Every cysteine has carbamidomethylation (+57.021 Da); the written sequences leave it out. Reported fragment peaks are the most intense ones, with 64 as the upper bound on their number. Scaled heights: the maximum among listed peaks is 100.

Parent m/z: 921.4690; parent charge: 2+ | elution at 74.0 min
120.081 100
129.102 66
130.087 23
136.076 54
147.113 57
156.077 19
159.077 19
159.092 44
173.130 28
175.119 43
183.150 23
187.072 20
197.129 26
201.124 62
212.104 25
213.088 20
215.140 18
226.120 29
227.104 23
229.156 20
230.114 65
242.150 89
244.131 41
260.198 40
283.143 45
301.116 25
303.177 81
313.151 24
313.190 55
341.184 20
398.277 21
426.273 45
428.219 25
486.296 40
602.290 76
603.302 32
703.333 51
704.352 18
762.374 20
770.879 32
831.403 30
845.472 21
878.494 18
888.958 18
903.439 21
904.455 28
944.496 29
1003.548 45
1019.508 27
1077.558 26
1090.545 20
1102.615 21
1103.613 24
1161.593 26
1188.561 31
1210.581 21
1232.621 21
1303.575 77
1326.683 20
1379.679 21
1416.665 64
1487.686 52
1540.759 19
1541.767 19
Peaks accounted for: y1 +R at 175.119, y2 +Q at 303.177, y5 +PSD at 602.290, y6 +T at 703.333, y7 +Q at 831.403, y8 +L at 944.496, y10 +DE at 1188.561, y11 +D at 1303.575, y12 +I at 1416.665, y13 +A at 1487.686, b3 +GAL at 242.150, b5 +IA at 426.273, a5 at 398.277
Candidate: GALIAIDDELQTPSDQR
Posterior probability: 0.99
Elemental formula: C77H128N22O30
Precursor mass error: +3.7 ppm
Bond coverage: 11 of 16
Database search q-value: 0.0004
Source protein: Carbamoyl-phosphate synthase (URA2, A0ABP0BRH1)
Precursor neutral mass: 1840.923 Da

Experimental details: Species: Sporothrix sp. Proteolysis was carried out with trypsin. Spectra were recorded on Orbitrap Exploris 480 using HCD fragmentation.